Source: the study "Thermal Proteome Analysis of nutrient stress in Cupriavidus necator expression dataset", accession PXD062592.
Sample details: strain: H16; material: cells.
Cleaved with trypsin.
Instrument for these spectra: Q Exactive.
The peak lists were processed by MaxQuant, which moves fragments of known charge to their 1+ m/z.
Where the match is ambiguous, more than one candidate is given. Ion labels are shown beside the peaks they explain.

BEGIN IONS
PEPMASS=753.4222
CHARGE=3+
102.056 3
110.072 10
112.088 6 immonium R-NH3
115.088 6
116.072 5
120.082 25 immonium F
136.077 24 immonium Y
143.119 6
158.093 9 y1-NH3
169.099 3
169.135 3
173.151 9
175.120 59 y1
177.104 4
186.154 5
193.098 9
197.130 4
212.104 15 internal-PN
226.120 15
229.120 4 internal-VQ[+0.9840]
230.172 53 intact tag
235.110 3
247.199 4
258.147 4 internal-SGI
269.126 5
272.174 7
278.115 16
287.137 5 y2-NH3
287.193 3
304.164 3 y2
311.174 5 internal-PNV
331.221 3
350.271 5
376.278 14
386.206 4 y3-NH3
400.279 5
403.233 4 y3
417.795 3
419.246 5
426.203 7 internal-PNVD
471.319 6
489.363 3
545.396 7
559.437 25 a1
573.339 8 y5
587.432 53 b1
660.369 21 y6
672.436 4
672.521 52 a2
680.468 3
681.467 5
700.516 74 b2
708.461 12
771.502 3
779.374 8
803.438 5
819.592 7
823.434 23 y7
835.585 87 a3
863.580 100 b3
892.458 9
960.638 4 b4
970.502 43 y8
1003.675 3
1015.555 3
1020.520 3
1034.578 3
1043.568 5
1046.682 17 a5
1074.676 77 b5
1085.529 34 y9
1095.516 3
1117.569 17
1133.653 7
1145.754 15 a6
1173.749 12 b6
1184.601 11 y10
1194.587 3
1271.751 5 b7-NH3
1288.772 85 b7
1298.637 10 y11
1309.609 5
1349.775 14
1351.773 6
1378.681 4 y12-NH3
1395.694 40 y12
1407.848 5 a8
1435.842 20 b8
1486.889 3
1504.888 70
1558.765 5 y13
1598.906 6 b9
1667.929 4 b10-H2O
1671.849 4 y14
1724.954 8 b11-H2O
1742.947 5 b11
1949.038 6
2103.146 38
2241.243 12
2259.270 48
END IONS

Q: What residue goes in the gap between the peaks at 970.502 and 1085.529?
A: A gap of 115.027 fits aspartate (D), residue mass 115.027.

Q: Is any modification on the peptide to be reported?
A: Yes. Modification entry: a TMT 6/10/11-plex tag on the N-terminus, a TMT 6/10/11-plex tag on K1 and deamidation on Q14.

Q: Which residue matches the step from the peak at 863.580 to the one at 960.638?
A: Peak-to-peak difference 97.058; matches proline (P), residue mass 97.053.

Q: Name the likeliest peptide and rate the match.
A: [+229.1629]-K[+229.1629]LYPNVDFYSGIVQ[+0.9840]R
Reliability: 99%